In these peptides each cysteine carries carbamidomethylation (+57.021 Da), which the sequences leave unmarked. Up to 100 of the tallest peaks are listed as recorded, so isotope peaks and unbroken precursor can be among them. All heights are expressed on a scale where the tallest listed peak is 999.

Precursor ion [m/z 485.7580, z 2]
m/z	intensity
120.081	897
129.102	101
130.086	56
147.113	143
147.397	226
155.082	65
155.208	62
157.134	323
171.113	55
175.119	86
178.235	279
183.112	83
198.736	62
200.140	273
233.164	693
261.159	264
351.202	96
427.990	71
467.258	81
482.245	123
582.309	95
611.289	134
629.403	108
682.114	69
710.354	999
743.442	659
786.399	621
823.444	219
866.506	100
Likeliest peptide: FLVEMGFK
Posterior probability: 0.99
Molecular formula: C47H71N9O11S; Calculated mass: 969.4994 Da; Order taken from the database: G6-F7
What each peak is:
y6: 710.354
F immonium: 120.081
a2: 233.164
b2: 261.159
y7: 823.444
y1: 147.113
y5: 611.289
y4: 482.245
y1-H2O: 129.102
y3: 351.202
y1-NH3: 130.086

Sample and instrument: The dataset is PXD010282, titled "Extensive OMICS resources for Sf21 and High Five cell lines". The study's record names Spodoptera frugiperda and Trichoplusia ni. The sample: strain: High Five; material: cells; extract: tryptic peptides, high pH reversed-phase prefractionated; method: MaxQuant Andromeda peak list, HCD FTMS. Protein cleavage by trypsin. Multiply charged fragments may be listed at their singly charged m/z, since the data were charge-deconvoluted.